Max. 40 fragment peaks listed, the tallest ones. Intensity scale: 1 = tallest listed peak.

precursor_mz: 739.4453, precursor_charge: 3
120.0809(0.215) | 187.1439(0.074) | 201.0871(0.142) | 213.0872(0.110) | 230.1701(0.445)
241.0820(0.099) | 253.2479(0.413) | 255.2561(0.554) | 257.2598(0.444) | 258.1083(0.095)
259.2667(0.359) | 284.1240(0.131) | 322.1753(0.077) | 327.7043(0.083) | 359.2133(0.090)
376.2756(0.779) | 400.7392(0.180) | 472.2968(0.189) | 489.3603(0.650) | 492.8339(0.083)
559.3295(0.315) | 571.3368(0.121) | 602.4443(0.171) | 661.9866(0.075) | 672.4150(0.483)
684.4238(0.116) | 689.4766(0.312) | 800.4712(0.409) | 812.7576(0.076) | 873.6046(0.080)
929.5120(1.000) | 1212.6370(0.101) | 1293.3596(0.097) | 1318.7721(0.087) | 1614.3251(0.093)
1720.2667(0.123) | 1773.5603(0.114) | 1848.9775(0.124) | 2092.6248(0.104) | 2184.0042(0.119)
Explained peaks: 201.0871: EA internal | 230.1701: intact tag | 258.1083: QE internal | 359.2133: b1 | 376.2756: y1 | 472.2968: b2 | 489.3603: y2 | 559.3295: b3 | 602.4443: y3 | 672.4150: b4 | 689.4766: y4 | 800.4712: b5 | 873.6046: y6 | 929.5120: b6 | 1212.6370: b9-H2O
Candidate: [+229.1629]-ELSLQEAETIALSILK[+229.1629]
Confidence: confident
Mods: a TMT 6/10/11-plex tag on the N-terminus and a TMT 6/10/11-plex tag on K16; Calculated monoisotopic mass: 2215.3081 Da; Error: +2.7 ppm; Explained intensity: 56%; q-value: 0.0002; Protein match: Proteasome subunit alpha type (KIW84_066217, A0A9D4WHI6); Position in protein: 186-201; Taxon: Pisum sativum; Observed mass: 2215.314 Da; Residues the ladder does not order: A7-I10, A11-L12

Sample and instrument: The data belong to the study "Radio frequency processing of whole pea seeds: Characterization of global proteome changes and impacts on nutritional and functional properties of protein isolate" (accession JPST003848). Sample organism: Lathyrus oleraceus subsp. oleraceus. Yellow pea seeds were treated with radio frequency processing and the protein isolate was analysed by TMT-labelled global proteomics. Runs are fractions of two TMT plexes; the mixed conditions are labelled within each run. Sample details: material: seed protein isolate. Digested with trypsin. The instrument was Q Exactive.